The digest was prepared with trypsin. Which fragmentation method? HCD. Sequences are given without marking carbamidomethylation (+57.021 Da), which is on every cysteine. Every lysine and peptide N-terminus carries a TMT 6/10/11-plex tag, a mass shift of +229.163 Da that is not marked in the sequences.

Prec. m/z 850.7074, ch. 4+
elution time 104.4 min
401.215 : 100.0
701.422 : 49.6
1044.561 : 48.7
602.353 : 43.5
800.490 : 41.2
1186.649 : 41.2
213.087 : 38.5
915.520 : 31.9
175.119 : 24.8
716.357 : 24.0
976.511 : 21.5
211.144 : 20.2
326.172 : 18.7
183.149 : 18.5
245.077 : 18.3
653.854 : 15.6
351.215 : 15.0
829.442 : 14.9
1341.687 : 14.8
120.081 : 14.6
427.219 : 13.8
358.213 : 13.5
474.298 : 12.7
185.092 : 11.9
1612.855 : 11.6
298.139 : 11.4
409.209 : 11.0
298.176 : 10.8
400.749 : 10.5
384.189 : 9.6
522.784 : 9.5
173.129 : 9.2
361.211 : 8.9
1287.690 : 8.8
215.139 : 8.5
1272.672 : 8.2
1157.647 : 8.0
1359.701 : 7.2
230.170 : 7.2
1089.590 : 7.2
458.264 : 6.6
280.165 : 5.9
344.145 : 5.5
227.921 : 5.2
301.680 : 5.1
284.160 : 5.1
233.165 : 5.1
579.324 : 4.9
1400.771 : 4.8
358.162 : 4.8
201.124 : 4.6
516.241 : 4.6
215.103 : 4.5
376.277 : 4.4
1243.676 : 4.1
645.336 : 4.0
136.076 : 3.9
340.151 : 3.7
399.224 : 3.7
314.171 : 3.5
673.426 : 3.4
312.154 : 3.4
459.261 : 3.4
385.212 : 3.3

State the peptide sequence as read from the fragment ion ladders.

The precursor ion at m/z 850.7074 carries charge 4+, so its neutral mass is 3398.800 Da.

The y series is read from the C-terminus and starts from water plus a proton (19.018):
y1 175.119: +156.101 = R
y3 401.215: +226.096 = a gap that may be E + P (this step gives no order)
y4 516.241: +115.026 = D
y6 716.357: +200.116 = a gap that may be L/I + S, or T + V (this step gives no order)
y7 829.442: +113.085 = L/I
y8 976.511: +147.069 = F
y9 1089.590: +113.079 = L/I
y10 1186.649: +97.059 = P
y11 1287.690: +101.041 = T
y12 1400.771: +113.081 = L/I
y14 1612.855: +212.084 = a gap that may be D + P (this step gives no order)
End of the y ladder to MH+: 1786.95 = an unread stretch

Here is the b series, read from the N-terminus and starting from a proton (1.007):
b1 361.211: +360.204 = M with the terminal +229.16
b2 474.298: +113.087 = L/I
b3 602.353: +128.055 = Q
b4 701.422: +99.069 = V
b5 800.490: +99.068 = V
b6 915.520: +115.030 = D
b7 1044.561: +129.041 = E
b8 1157.647: +113.086 = L/I
b9 1272.672: +115.025 = D
b10 1359.701: +87.029 = S

Between the cleavages of b 1359.701 and y 1612.855, by the precursor mass: 428.26 = an unread stretch

So far the sequence reads MLQVVDELDS[gap 428.26][gap 212.084]LTPLFL[gap 200.116]D[gap 226.096]R, with masses in place of the unread parts. Each L may be isoleucine.

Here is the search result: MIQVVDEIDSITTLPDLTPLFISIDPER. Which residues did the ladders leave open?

The gap of 428.26 is ITTL, calculated 428.263.
The gap of 212.084 is PD, calculated 212.080.
The gap of 200.116 is SI, calculated 200.116.
The gap of 226.096 is PE, calculated 226.095.
Total: 3398.810 Da calculated, 3398.800 Da from the precursor.

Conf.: 0.99
Identified fragments:
- immonium F, 120.081
- int(SI-CO), 173.129
- y1, 175.119
- int(LP-CO), 183.149
- int(PD-CO), 185.092
- int(SI), 201.124
- int(LP), 211.144
- int(PD), 213.087
- int(VD), 215.103
- int(IT), 215.139
- whole tag, 230.170
- int(DE), 245.077
- int(VVD), 314.171
- int(LPD), 326.172
- int(DEI-H2O), 340.151
- int(VDE), 344.145
- int(DEI), 358.162
- int(PLF), 358.213
- b1, 361.211
- y3-NH3, 384.189
- y3, 401.215
- int(TLPD), 427.219
- int(TPLF), 459.261
- b2, 474.298
- y4, 516.241
- b3, 602.353
- a4, 673.426
- b4, 701.422
- y6, 716.357
- b5, 800.490
- y7, 829.442
- b6, 915.520
- y8, 976.511
- b7, 1044.561
- y9, 1089.590
- b8, 1157.647
- y10, 1186.649
- b9, 1272.672
- y11, 1287.690
- b10-H2O, 1341.687
- b10, 1359.701
- y12, 1400.771
- y14, 1612.855